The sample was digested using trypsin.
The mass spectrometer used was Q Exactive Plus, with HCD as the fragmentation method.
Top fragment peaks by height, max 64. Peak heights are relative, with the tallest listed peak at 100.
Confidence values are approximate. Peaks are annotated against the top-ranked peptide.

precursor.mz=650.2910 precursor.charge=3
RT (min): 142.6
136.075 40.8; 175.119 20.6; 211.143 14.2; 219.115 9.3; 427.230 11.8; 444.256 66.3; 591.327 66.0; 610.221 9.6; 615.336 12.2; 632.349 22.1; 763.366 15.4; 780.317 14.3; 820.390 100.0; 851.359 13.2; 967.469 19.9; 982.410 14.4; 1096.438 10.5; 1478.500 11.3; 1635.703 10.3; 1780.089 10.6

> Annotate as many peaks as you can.
- 175.119: y1
- 444.256: y4
- 591.327: y5
- 763.366: y7
- 820.390: y8
- 967.469: y9
- 610.221: b5
- 780.317: b7
- 851.359: b8
- 982.410: b9
- 427.230: y4-NH3
- 136.075: Imm-Y

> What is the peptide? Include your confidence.
YPDSM[Oxidation]LGAMFGGDFPTAR, firm